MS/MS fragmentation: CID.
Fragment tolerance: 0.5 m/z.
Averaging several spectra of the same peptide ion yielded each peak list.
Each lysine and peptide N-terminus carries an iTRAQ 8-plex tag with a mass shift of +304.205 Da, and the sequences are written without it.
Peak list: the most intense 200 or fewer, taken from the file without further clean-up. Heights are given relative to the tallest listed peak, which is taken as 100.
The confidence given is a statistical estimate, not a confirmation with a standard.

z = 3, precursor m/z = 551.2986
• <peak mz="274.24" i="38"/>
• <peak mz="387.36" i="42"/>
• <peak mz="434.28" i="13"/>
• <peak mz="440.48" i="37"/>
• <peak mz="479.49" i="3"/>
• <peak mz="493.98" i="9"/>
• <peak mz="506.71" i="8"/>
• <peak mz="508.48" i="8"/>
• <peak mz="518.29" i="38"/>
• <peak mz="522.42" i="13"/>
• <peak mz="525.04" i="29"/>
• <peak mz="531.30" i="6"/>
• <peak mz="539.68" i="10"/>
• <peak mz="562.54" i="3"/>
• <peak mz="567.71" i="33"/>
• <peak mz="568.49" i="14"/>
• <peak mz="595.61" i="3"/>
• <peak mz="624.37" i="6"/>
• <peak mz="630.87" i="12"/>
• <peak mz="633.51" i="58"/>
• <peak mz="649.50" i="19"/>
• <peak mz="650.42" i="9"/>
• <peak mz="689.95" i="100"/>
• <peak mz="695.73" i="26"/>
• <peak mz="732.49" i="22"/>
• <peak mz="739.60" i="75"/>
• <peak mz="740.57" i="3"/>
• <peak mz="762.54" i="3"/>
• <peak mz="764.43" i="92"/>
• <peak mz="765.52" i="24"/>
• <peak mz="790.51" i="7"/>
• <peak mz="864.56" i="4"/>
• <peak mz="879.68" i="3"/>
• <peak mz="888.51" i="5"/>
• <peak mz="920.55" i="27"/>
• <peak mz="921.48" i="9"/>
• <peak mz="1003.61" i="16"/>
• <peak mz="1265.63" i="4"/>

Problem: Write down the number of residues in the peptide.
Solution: A total of 12 residues.

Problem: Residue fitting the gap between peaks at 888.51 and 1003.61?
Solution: Gap of 115.10 observed, consistent with residue mass 115.03 for aspartate (D).

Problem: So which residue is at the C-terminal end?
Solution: Arginine (R).

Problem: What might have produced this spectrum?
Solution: EVAQGVDMMIVR
ID confidence: very high, 99%

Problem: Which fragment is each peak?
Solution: y2 at 274.24; y3 at 387.36; y4 at 518.29; y5 at 649.50; y6 at 764.43; y8 at 920.55; y9++ at 525.04; b1 at 434.28; b4 at 732.49; b6 at 888.51; b7 at 1003.61; b8++ at 567.71; b9 at 1265.63; b9++ at 633.51; b10++ at 689.95; b11++ at 739.60; b9-H2O++ at 624.37; y5 iso1 at 650.42; y6 iso1 at 765.52; y8 iso1 at 921.48